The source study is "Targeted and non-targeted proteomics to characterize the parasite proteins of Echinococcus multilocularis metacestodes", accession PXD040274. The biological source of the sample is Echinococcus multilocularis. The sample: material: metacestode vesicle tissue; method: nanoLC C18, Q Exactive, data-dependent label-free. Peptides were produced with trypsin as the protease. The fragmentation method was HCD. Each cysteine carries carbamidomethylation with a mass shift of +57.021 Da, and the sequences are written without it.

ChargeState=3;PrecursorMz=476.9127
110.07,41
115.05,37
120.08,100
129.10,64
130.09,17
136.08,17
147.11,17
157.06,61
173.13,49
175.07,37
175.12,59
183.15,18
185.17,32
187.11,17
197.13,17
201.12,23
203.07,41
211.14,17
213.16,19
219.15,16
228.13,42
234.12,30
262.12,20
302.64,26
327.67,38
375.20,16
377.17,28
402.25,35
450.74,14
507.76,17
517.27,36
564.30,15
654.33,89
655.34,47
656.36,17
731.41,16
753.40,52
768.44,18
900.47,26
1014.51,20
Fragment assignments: {"175.12": "y1 +R", "402.25": "y3 +NL", "517.27": "y4 +D", "654.33": "y5 +H", "327.67": "y5++", "753.40": "y6 +V", "900.47": "y7 +F", "450.74": "y7++", "1014.51": "y8 +N", "507.76": "y8++", "564.30": "y9++ +L", "203.07": "b2 +SD", "175.07": "a2", "185.17": "internal VL-CO", "213.16": "internal VL", "228.13": "internal LN", "234.12": "internal NF-CO", "262.12": "internal NF", "375.20": "internal LNF", "110.07": "imm. H", "120.08": "imm. F"}
Best match: SDVLNFVHDNLR
Estimated confidence: 0.99
Next best: none found
Modifications: none
Error: +0.4 ppm
Intensity explained: 60%
Backbone bonds with an ion: 9 of 11
Protein's organism: Echinococcus multilocularis
Measured neutral mass: 1427.716 Da